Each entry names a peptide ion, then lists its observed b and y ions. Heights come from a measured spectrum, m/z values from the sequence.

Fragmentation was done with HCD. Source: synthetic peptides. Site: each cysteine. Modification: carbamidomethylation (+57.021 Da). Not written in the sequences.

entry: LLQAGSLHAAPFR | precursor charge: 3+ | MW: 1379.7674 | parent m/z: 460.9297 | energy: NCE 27
175.119, 22 [y1]
227.175, 46 [b2]
349.690, 11 [y6++]
355.234, 10 [b3]
419.240, 15 [y3]
446.256, 4 [b9++]
449.748, 5 [y8++]
478.259, 32 [y9++]
490.277, 15 [y4]
513.778, 88 [y10++]
561.314, 23 [y5]
577.807, 100 [y11++]
634.349, 47 [y12++]
698.373, 20 [y6]
$$$$

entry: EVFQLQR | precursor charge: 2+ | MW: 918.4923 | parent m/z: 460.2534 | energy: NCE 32
175.119, 25 [y1]
229.118, 14 [b2]
272.664, 1 [y4++]
303.178, 26 [y2]
346.198, 5 [y5++]
376.187, 1 [b3]
416.262, 66 [y3]
544.320, 54 [y4]
691.389, 100 [y5]
790.457, 3 [y6]
$$$$

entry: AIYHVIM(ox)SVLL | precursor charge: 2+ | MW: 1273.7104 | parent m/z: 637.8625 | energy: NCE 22
132.102, 8 [y1]
185.128, 1 [b2]
245.186, 100 [y2]
344.254, 1 [y3]
422.723, 8 [b7++]
431.286, 2 [y4]
466.239, 34 [b8++]
485.251, 1 [b4]
515.773, 62 [b9++]
572.315, 30 [b10++]
578.322, 2 [y5]
584.319, 5 [b5]
691.406, 1 [y6]
697.403, 7 [b6]
844.439, 14 [b7]
931.471, 29 [b8]
1030.539, 99 [b9]
1090.597, 1 [y9]
1143.623, 17 [b10]
$$$$

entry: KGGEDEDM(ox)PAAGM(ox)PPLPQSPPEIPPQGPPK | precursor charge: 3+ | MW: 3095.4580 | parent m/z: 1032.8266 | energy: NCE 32
244.166, 2 [y2]
341.218, 10 [y3]
398.240, 11 [y4]
487.215, 3 [b5]
523.708, 3 [b10++]
530.295, 9 [y10++]
559.227, 3 [b11++]
578.822, 45 [y11++]
587.738, 11 [b12++]
622.338, 4 [y12++]
623.351, 8 [y6]
661.255, 5 [b13++]
720.404, 100 [y7]
731.284, 5 [b7]
734.893, 11 [y14++]
833.488, 9 [y8]
878.320, 11 [b8]
888.488, 52 [y17++]
962.531, 3 [y9]
990.517, 3 [y19++]
1046.410, 6 [b10]
1059.583, 18 [y10]
1117.447, 5 [b11]
1156.636, 40 [y11]
1174.468, 6 [b12]
1243.668, 15 [y12]
1321.504, 33 [b13]
1468.779, 29 [y14]
1628.693, 10 [b16]
$$$$

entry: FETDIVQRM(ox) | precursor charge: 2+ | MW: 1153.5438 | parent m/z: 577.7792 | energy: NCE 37
166.053, 10 [y1]
275.144, 1 [y4++]
277.118, 100 [b2]
322.154, 19 [y2]
378.166, 8 [b3]
450.213, 54 [y3]
493.193, 16 [b4]
549.281, 85 [y4]
606.277, 2 [b5]
662.365, 43 [y5]
777.392, 32 [y6]
878.440, 59 [y7]
1007.483, 8 [y8]
$$$$

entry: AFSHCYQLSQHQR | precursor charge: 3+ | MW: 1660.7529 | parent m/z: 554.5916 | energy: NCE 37
175.119, 26 [y1]
219.113, 15 [b2]
220.622, 14 [y3++]
303.178, 30 [y2]
328.167, 9 [y5++]
383.652, 2 [b6++]
384.709, 5 [y6++]
440.236, 55 [y3]
443.204, 8 [b4]
447.682, 2 [b7++]
568.295, 37 [y4]
603.234, 16 [b5]
610.285, 10 [y9++]
655.327, 100 [y5]
678.815, 12 [y10++]
722.331, 9 [y11++]
766.298, 14 [b6]
768.411, 44 [y6]
894.356, 19 [b7]
896.470, 18 [y7]
1007.440, 1 [b8]
1059.533, 19 [y8]
1219.564, 22 [y9]
$$$$

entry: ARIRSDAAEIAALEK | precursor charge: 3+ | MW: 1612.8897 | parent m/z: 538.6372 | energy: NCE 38
147.113, 21 [y1]
228.146, 1 [b2]
249.169, 2 [b4++]
276.155, 9 [y2]
292.685, 1 [b5++]
350.198, 28 [b6++]
385.717, 2 [b7++]
389.239, 4 [y3]
421.236, 4 [b8++]
460.277, 3 [y4]
485.757, 63 [b9++]
497.331, 1 [b4]
531.314, 3 [y5]
542.299, 43 [b10++]
577.817, 100 [b11++]
613.336, 84 [b12++]
644.398, 2 [y6]
669.878, 11 [b13++]
699.390, 2 [b6]
734.399, 7 [b14++]
773.440, 1 [y7]
841.464, 1 [b8]
844.477, 1 [y8]
915.515, 1 [y9]
970.506, 2 [b9]
1083.591, 1 [b10]
1154.628, 1 [b11]
1225.665, 2 [b12]
$$$$

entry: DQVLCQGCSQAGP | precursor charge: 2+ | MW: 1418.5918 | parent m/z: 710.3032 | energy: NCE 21
116.071, 83 [y1]
173.092, 100 [y2]
244.093, 33 [b2]
244.129, 37 [y3]
343.161, 66 [b3]
456.245, 50 [b4]
459.220, 25 [y5]
616.276, 16 [b5]
676.272, 25 [y7]
744.334, 23 [b6]
804.331, 36 [y8]
961.387, 17 [b8]
964.361, 52 [y9]
1077.445, 18 [y10]
1176.477, 17 [b10]
1176.514, 17 [y11]
1247.514, 45 [b11]
1304.536, 18 [b12]
1304.572, 18 [y12]
$$$$